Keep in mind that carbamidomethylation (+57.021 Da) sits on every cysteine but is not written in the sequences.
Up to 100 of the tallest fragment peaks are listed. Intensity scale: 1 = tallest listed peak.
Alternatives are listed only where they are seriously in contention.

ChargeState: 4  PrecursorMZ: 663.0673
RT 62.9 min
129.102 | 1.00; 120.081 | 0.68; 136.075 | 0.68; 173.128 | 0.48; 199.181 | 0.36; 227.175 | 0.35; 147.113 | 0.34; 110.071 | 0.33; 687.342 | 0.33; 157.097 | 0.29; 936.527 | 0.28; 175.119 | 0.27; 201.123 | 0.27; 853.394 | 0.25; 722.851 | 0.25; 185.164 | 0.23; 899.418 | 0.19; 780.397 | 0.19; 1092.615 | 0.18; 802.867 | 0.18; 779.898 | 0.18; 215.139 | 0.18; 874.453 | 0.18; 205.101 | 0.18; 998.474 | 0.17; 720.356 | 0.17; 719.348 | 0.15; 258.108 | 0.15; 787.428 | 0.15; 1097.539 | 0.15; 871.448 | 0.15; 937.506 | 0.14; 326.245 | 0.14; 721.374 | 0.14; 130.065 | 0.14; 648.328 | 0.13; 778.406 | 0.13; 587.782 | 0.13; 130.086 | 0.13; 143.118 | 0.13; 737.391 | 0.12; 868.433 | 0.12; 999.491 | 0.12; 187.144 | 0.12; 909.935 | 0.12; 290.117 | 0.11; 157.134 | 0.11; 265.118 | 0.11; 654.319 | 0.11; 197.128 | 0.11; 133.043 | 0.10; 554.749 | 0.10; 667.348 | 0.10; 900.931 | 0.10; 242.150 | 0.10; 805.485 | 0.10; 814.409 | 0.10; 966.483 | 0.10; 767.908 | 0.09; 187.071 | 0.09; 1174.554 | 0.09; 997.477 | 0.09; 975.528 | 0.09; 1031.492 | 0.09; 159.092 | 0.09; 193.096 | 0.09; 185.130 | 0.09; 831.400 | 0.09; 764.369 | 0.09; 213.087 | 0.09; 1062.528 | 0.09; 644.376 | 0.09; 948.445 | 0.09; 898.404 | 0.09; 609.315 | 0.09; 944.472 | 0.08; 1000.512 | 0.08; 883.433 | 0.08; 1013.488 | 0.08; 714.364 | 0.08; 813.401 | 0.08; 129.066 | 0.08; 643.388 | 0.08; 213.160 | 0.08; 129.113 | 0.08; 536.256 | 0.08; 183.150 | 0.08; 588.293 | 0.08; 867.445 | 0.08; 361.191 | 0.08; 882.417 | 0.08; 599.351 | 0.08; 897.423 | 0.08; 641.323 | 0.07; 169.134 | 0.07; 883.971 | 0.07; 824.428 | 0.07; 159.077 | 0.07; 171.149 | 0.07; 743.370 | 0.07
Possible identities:
1) GVGSSMAQLLTCAAQGNEHYTGVAAR [90%]
PTMs: only the fixed ones; Mass error: -1.3 ppm; Explained intensity: 34%; Cleavages seen: 11 of 25; Source protein: Talin-2 (Tln2, Q71LX4); Taxon: Mus musculus; Precursor neutral mass: 2648.240 Da; Order taken from the database: G1-V2, G3-Q8, A14-Q15, G16-E18, Y20-A25
Labelled peaks: 129.102 a_2, 136.075 immonium Y, 110.071 immonium H, 687.342 y_13++, 157.097 b_2, 175.119 y_1, 853.394 y_16++, 722.851 y_14++, 802.867 y_15++, 874.453 y_8, 720.356 y_7-NH3, 587.782 y_11++, 737.391 y_7, 909.935 y_17++, 290.117 internal-SMA, 133.043 immonium C(cam), 900.931 y_17-H2O++, 242.150 internal-VAA, 966.483 y_18++, 1174.554 y_11, 831.400 b_9, 944.472 b_10, 813.401 b_9-H2O, 129.113 immonium R

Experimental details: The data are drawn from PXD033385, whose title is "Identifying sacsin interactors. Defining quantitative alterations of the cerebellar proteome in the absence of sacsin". Species listed for the study: Homo sapiens and Mus musculus. Sample conditions: strain: C57BL/6; material: cerebellum; genotype: Sacs knockout; extract: whole tissue lysate (8 M urea); method: Orbitrap Exploris 480. The digesting enzyme was trypsin. The technique used to fragment the peptides was HCD.